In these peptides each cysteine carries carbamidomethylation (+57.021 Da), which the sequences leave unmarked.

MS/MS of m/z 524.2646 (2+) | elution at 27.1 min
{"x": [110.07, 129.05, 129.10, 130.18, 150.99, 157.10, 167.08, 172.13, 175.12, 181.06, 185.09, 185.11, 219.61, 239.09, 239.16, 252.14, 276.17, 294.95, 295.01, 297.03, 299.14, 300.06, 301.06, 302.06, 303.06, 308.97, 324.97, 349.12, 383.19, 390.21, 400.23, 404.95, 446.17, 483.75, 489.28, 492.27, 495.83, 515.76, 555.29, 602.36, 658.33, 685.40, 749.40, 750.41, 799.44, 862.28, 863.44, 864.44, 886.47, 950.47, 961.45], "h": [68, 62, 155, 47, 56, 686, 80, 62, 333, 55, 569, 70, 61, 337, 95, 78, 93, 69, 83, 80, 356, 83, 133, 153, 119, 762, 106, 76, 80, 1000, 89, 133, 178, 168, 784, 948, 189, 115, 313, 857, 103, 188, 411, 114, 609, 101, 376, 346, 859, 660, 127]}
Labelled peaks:
175.12 → y1
276.17 → y2
390.21 → y3
489.28 → y4
602.36 → y5
749.40 → y6
863.44 → y7
950.47 → y8
185.09 → b2
299.14 → b3
446.17 → b4
658.33 → b6
685.40 → y6-64
167.08 → b2-18
157.10 → a2
492.27 → p-64^2+
515.76 → p-17^2+
349.12 → int. SNM[Oxidation]
Shortlist:
1. PSNM[Oxidation]LVNTR [0.99]
Chemical formula: C42H74N14O15S | Monoisotopic mass: 1046.5179 Da | Mass error: -3.1 ppm | Matched intensity: 57% | Cleavages seen: 8 of 8 | From protein: Dual specificity mitogen-activated protein kinase kinase 5 (MAP2K5, Q13163) | Protein positions: 286-294 | Measured neutral mass: 1046.515 Da | Order not shown by the fragments: none

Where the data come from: Organism(s): Homo sapiens. The digest was prepared with trypsin. Fragmentation: HCD.